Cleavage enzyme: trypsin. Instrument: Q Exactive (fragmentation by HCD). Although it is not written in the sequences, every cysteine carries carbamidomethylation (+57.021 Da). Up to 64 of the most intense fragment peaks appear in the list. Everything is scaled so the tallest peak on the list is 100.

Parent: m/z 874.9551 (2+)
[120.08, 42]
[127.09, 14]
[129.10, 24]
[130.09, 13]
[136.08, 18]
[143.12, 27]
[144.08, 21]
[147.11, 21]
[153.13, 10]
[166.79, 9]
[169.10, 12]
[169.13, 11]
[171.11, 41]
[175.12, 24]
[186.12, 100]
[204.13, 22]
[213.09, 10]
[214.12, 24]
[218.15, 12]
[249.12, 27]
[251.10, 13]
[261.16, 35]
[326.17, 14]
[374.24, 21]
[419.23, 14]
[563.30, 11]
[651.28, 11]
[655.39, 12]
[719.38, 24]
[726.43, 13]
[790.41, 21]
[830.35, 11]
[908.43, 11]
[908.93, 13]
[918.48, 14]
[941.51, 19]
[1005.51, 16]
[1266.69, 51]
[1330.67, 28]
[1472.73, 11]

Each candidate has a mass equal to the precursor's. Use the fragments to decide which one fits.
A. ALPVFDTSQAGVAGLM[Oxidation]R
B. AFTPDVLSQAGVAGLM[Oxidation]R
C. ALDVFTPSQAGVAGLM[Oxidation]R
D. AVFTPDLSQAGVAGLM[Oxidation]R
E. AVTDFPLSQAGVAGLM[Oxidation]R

AVFTPDLSQAGVAGLM[Oxidation]R, option D. Tally of matched b and y ions: 6 for A, 6 for B, 6 for C, 9 for D and 7 for E.

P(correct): 99%
Interpreted peaks:
* 120.08 = F immonium
* 143.12 = a2
* 171.11 = b2
* 175.12 = y1
* 326.17 = int(PDL)
* 419.23 = b4
* 563.30 = y5
* 719.38 = y7
* 726.43 = y8-CH4SO
* 790.41 = y8
* 918.48 = y9
* 941.51 = y10-CH4SO
* 1005.51 = y10
* 1330.67 = y13